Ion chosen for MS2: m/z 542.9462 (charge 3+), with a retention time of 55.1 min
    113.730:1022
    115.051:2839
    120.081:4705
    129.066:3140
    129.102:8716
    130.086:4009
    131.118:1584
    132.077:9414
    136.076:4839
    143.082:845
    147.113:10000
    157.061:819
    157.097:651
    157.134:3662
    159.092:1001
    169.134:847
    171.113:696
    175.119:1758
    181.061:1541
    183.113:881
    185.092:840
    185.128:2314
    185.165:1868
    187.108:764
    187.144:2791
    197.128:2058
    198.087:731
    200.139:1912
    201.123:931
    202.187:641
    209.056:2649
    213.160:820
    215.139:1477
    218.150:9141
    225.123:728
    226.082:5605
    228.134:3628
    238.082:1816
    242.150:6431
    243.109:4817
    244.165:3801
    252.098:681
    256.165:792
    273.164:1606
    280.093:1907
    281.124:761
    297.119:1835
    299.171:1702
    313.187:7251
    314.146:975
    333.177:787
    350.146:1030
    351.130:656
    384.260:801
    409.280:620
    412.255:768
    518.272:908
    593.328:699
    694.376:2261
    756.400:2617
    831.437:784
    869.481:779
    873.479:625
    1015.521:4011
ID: NQAALNPSHTIFDAK
Assignment confidence: 99%
Modified residues: none
Elemental formula: C71H111N21O23
Precursor mass error: +0.4 ppm
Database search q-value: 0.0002
Order not shown by the fragments: N1-Q2, A4-N6, P7-S8, I11-F12
Ions assigned:
120.081,Imm-F
129.102,y1-H2O
130.086,y1-NH3
147.113,y1
200.139,y2-H2O
201.123,y2-NH3
218.150,y2
226.082,b2-NH3
243.109,b2
256.165,internal AAL
297.119,b3-NH3
299.171,internal ALN
314.146,b3
333.177,y3
593.328,y5
694.376,y6
831.437,y7
1015.521,y9

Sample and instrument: Enzyme used for proteolysis: trypsin. The peptides were measured on Q Exactive.